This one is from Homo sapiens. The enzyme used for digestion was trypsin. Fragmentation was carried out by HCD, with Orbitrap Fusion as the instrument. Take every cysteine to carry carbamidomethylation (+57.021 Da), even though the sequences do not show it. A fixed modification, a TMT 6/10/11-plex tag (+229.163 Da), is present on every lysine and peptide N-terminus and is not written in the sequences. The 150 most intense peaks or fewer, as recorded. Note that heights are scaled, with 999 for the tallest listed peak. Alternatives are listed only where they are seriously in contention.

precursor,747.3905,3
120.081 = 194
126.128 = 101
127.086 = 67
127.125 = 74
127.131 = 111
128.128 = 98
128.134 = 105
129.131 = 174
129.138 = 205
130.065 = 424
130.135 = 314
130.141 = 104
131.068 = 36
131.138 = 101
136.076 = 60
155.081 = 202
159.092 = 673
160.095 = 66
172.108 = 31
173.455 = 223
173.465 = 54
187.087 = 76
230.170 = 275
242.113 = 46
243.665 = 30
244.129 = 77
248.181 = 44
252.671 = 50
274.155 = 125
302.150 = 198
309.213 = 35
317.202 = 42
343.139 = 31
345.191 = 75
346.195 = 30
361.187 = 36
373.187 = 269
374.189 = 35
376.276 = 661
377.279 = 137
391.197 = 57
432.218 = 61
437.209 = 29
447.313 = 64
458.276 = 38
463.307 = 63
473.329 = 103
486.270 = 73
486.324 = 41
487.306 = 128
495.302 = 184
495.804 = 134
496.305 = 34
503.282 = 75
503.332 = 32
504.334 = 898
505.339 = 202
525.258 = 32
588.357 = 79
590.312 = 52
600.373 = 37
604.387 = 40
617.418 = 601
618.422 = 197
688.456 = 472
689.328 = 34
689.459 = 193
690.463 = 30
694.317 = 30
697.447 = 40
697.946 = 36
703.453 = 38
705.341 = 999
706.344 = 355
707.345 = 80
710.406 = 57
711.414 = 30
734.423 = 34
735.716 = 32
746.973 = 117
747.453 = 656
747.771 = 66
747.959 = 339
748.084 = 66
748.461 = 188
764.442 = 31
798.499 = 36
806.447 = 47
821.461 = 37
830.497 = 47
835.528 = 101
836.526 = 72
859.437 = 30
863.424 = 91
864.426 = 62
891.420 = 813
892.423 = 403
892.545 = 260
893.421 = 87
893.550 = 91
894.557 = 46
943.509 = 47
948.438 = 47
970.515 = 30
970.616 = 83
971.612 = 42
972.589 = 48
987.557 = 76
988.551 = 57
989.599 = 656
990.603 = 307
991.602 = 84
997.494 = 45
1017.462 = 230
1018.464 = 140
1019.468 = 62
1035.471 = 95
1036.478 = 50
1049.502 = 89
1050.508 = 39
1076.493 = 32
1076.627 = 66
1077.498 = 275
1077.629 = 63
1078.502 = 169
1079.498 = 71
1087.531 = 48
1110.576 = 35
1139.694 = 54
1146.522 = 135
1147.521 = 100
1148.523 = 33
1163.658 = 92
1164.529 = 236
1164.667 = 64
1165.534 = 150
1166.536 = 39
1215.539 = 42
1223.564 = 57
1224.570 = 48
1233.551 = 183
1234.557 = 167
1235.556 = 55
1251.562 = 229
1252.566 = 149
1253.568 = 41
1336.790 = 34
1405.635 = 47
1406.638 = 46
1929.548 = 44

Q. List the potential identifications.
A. SWSDWWSSPGFAIQK - near certain, 99%

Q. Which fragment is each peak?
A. 376.276 is y1, 504.334 is y2, 252.671 is y2(2+), 617.418 is y3, 309.213 is y3(2+), 688.456 is y4, 835.528 is y5, 892.545 is y6, 989.599 is y7, 495.302 is y7(2+), 1076.627 is y8, 1163.658 is y9, 317.202 is b1, 503.282 is b2, 590.312 is b3, 705.341 is b4, 891.420 is b5, 1077.498 is b6, 1164.529 is b7, 1251.562 is b8, 1405.635 is b10, 486.324 is y2-H2O, 487.306 is y2-NH3, 1146.522 is b7-H2O, 1233.551 is b8-H2O, 863.424 is a5, 1049.502 is a6, 1223.564 is a8, 127.086 is PG-CO internal, 155.081 is PG internal, 242.113 is SPG internal, 302.150 is PGF internal, 373.187 is PGFA internal, 486.270 is PGFAI internal, 120.081 is imm. F, 159.092 is imm. W, 230.170 is cleaved tag, 126.128 is tag reporter, 127.125 is tag reporter, 127.131 is tag reporter, 128.128 is tag reporter, 128.134 is tag reporter, 129.131 is tag reporter, 129.138 is tag reporter, 130.135 is tag reporter, 130.141 is tag reporter, 131.138 is tag reporter, 160.095 is imm. W 13C, 374.189 is PGFA internal 13C, 377.279 is y1 13C, 495.804 is y7(2+) 13C, 496.305 is y7(2+) 13C2, 505.339 is y2 13C, 618.422 is y3 13C, 689.459 is y4 13C, 690.463 is y4 13C2, 706.344 is b4 13C, 707.345 is b4 13C2, 836.526 is y5 13C, 864.426 is a5 13C, 892.423 is b5 13C, 893.421 is b5 13C2, 893.550 is y6 13C, 894.557 is y6 13C2, 990.603 is y7 13C, 991.602 is y7 13C2, 1050.508 is a6 13C, 1077.629 is y8 13C, 1078.502 is b6 13C, 1079.498 is b6 13C2, 1147.521 is b7-H2O 13C, 1148.523 is b7-H2O 13C2, 1164.667 is y9 13C, 1165.534 is b7 13C, 1166.536 is b7 13C2, 1224.570 is a8 13C, 1234.557 is b8-H2O 13C, 1235.556 is b8-H2O 13C2, 1252.566 is b8 13C, 1253.568 is b8 13C2, 1406.638 is b10 13C

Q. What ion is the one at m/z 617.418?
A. The ion y3 accounts for m/z 617.418: the last 3 residues (IQK), charge 1+.

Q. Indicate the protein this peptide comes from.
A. Lipoprotein lipase (LPL, P06858), residues 416 to 430.